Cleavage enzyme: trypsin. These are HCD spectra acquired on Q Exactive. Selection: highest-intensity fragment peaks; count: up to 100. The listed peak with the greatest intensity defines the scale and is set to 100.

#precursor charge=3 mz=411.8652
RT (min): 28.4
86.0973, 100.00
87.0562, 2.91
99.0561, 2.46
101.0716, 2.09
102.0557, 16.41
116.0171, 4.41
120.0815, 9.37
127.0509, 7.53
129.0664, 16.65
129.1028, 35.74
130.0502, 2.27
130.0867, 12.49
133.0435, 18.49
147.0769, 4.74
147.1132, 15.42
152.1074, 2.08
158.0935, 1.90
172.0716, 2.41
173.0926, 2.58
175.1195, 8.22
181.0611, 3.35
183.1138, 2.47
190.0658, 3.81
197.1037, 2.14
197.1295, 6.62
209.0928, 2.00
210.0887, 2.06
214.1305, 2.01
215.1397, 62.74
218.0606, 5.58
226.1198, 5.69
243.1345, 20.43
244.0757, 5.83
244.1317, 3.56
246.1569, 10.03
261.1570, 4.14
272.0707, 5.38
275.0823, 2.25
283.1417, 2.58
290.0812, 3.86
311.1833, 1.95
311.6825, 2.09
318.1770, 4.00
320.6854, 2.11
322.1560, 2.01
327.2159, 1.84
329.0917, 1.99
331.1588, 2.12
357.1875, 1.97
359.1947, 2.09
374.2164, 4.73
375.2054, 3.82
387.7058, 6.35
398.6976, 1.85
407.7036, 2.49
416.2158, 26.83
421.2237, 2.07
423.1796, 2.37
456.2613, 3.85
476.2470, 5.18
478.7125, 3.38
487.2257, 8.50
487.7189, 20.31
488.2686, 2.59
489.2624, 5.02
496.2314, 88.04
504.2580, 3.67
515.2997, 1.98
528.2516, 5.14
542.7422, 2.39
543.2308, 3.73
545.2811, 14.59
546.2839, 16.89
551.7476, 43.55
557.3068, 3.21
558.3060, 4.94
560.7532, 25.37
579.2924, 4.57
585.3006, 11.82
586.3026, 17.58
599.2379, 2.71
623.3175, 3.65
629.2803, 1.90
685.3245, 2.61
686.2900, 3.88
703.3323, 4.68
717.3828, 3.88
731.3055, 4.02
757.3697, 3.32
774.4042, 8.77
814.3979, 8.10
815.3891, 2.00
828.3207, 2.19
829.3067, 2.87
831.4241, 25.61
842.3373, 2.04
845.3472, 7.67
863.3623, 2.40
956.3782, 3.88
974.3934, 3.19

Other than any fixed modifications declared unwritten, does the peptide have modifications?
Yes (carbamidomethylation on C3).

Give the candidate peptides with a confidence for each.
LEC(+57.02)GGGRWGNK - 0.99

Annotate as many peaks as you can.
86.0973 imm(L/I), 87.0562 imm(N), 102.0557 imm(E), 129.1028 y1-H2O, 130.0867 y1-NH3, 133.0435 imm(C(cam)), 147.1132 y1, 172.0716 internal-GN, 190.0658 internal-C(+57.02)G-CO, 214.1305 internal-GR, 215.1397 a2, 218.0606 internal-C(+57.02)G, 243.1345 b2, 244.1317 y2-NH3, 261.1570 y2, 272.0707 internal-EC(+57.02)-H2O, 275.0823 internal-C(+57.02)GG, 290.0812 internal-EC(+57.02), 318.1770 y3, 331.1588 y9+++, 359.1947 y6++, 387.7058 y7++, 407.7036 y8-NH3++, 416.2158 y8++, 478.7125 b9-NH3++, 487.2257 b9++, 487.7189 y9-NH3++, 496.2314 y9++, 504.2580 y4, 551.7476 y10-H2O++, 560.7532 y10++, 717.3828 y6, 757.3697 y7-NH3, 774.4042 y7, 814.3979 y8-NH3, 831.4241 y8